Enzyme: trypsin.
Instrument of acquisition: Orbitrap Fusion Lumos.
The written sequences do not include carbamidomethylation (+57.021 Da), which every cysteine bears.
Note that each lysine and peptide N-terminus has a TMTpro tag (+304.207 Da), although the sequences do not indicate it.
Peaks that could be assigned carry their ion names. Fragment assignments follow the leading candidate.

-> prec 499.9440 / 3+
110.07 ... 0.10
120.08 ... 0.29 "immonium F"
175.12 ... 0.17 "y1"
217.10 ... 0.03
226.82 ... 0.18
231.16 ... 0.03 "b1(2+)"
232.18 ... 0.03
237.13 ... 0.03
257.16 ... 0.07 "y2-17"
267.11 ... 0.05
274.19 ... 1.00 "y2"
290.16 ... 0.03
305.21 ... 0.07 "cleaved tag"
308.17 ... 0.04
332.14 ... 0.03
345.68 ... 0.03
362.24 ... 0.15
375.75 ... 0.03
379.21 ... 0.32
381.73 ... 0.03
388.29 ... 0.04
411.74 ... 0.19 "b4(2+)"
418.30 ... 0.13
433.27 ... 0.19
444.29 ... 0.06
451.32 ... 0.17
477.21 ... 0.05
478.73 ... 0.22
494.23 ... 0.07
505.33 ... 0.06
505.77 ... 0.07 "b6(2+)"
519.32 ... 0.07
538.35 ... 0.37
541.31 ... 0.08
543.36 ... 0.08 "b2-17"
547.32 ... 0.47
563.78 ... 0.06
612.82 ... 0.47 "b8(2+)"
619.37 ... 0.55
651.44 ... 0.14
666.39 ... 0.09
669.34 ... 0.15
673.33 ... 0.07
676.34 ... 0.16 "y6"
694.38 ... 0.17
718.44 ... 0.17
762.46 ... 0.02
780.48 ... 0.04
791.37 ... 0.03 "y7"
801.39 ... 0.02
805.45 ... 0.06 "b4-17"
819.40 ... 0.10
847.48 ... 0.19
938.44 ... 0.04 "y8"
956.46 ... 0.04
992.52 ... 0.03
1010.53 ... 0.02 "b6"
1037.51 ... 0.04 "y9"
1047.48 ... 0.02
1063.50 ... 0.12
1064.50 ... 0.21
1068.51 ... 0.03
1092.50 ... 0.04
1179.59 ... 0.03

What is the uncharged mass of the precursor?
Computed: 1496.810 Da. Method: (m/z − 1.00728) × 3.

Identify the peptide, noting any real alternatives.
RVFDMGVDVR
Conf.: 99%

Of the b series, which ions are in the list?
b1, b4, b6 and b8.

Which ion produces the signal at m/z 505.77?
m/z 505.77 is identified as b6(2+), representing the first 6 residues (RVFDMG), charge 2+.

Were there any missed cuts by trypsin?
It contains 1, located after R1.

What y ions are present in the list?
y1, y2, y6, y7, y8 and y9.